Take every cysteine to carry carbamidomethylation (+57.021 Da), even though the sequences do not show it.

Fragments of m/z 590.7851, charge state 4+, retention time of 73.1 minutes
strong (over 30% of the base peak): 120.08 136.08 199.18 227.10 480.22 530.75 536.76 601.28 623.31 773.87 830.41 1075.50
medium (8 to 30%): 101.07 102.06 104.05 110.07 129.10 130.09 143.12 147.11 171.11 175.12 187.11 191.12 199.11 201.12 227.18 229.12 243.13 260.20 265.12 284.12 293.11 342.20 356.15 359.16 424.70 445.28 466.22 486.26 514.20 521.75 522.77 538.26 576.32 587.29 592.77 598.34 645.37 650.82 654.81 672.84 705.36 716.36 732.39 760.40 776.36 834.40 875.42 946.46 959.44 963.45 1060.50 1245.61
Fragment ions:
147.11,y1
260.20,y2
445.28,y4
576.32,y5
705.36,y6
834.40,y7
963.45,y8
1060.50,y9
530.75,y9++
959.44,b8
480.22,b8++
536.76,b9++
601.28,b10++
650.82,b11++
129.10,y1-H2O
130.09,y1-NH3
521.75,y9-H2O++
592.77,b10-NH3++
342.20,int LEV
356.15,int PEE
101.07,imm(Q)
102.06,imm(E)
104.05,imm(M)
110.07,imm(H)
Candidate: HLEHQEGQLEVPEEQ[+0.9840]MGQLK
ID confidence: 99%
Alternative assignments: none in contention
Modifications: deamidation on Q15
Mass error: -0.1 ppm
Protein: Involucrin (IVL, P07476)
Position in protein: 265-284
Order not shown by the fragments: H1-Q8, G17-Q18

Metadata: Organism(s): Homo sapiens. The sample: material: saliva; clinical group: healthy; fraction: 1. The protease used was trypsin. Ions fragmented via HCD.